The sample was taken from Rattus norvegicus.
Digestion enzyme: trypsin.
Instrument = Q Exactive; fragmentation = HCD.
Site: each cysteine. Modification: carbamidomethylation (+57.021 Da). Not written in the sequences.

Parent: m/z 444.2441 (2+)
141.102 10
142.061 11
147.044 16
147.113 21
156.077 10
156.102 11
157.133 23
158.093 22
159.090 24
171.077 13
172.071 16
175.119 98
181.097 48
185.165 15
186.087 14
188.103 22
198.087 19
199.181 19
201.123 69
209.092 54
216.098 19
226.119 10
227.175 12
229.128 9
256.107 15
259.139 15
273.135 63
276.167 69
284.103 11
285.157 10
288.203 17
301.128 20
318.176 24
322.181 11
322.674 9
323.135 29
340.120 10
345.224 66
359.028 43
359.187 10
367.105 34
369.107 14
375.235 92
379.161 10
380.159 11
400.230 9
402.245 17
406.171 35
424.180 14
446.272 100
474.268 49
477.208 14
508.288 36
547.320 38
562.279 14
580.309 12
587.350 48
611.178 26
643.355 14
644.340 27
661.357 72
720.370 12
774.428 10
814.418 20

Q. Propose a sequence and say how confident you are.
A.
- NWIGVGNK (strong)

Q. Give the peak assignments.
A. 147.11 (y1) | 159.09 (imm W) | 273.14 (a2) | 284.10 (b2-NH3) | 301.13 (b2) | 318.18 (y3) | 474.27 (y5) | 587.35 (y6)

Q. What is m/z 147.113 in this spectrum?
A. m/z 147.113 is due to y1, that is, the last residue (K), charge 1+.